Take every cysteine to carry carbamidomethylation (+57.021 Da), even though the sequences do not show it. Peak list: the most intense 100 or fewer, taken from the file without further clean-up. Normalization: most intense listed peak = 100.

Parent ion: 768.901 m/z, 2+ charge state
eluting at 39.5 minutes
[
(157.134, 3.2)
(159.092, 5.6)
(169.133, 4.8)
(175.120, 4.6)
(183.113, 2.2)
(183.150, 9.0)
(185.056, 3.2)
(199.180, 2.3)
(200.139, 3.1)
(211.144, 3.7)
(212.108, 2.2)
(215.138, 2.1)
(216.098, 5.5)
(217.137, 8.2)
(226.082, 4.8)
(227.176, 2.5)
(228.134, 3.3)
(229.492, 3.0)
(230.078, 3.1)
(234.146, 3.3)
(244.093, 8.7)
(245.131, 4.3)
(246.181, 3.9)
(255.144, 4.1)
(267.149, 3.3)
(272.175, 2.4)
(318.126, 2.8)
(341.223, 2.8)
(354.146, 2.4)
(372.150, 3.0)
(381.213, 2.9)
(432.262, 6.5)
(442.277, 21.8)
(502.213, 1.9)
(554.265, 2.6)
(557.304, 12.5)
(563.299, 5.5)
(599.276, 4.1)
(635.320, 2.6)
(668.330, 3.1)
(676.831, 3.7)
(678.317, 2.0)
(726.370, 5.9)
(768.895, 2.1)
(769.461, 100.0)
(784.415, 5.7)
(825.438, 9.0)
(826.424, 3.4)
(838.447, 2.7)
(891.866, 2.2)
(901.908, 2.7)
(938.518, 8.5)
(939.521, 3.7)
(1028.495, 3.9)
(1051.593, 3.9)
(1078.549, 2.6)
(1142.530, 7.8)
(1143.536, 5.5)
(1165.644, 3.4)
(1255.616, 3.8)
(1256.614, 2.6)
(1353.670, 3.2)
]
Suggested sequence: NEQNLIVYMWVK, probability 99%
Calculated mass: 1535.7806 Da
Matched intensity: 23%
Precursor neutral mass: 1535.787 Da
Order not fixed by the main ion series: N1-E2, V11-K12
Ions assigned: y6 = 825.438, b2 = 244.093, y7 = 938.518, y3 = 432.262, y5 = 726.370, immonium W = 159.092, a2 = 216.098, y4 = 563.299, b2-H2O = 226.082, b5 = 599.276, y2 = 246.181, y8 = 1051.593, y7 M+1 = 939.521, y9 = 1165.644, b3 = 372.150, b3-H2O = 354.146, parent²⁺ = 768.895

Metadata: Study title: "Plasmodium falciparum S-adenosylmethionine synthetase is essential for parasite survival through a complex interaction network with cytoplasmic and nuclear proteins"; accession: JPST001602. Proteins were subjected to digestion with trypsin. Fragmentation was done with HCD.